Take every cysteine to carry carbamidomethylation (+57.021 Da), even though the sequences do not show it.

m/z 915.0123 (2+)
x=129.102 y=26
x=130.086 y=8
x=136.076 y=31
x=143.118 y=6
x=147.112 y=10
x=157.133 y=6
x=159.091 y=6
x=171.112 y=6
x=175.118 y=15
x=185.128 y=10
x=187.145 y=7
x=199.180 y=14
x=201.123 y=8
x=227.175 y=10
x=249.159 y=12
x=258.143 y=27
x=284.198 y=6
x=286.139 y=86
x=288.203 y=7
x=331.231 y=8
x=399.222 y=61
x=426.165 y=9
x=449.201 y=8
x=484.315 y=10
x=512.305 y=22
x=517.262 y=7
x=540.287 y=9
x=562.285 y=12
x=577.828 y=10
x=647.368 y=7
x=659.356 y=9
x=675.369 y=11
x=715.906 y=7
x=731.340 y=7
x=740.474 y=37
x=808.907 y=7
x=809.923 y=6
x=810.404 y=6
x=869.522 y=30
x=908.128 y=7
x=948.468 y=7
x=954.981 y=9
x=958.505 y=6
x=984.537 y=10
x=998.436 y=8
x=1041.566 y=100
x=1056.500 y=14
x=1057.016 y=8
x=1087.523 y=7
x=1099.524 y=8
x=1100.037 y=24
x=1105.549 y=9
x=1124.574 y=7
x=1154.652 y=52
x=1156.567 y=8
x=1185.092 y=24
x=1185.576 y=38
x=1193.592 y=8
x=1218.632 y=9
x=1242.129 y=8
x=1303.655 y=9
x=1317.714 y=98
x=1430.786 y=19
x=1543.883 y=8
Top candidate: DGILIYIGDEPLLNKR (99%)
Mods: none
Elemental formula: C83H137N21O25
Calculated mass: 1828.0094 Da
Precursor error: +0.3 ppm
Share of listed intensity explained: 64%
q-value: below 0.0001
From protein: UDP-N-acetylmuramoyl-tripeptide--D-alanyl-D-alanine ligase (murF, A0ABM5M5L4)
Protein's organism: Bacillus atrophaeus
Precursor neutral mass: 1828.010 Da
Marked peaks: 136.076 Y immonium, 143.118 int(GI-CO), 171.112 int(GI), 175.118 y(1)+, 199.180 int(IL-CO), 227.175 int(IL), 258.143 a(3)+, 284.198 int(GIL), 286.139 b(3)+, 399.222 b(4)+, 449.201 int(YIGD), 484.315 a(5)+, 512.305 b(5)+, 577.828 y(10)++, 659.356 y(11)++, 675.369 b(6)+, 715.906 y(12)++, 740.474 y(6)+, 869.522 y(7)+, 984.537 y(8)+, 1041.566 y(9)+, 1154.652 y(10)+, 1317.714 y(11)+, 1430.786 y(12)+, 1543.883 y(13)+

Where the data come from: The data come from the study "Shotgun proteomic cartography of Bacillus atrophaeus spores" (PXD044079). The sample derives from Bacillus atrophaeus ATCC 9372. The protease here was trypsin. The mass spectrometer used for acquisition was Q Exactive HF.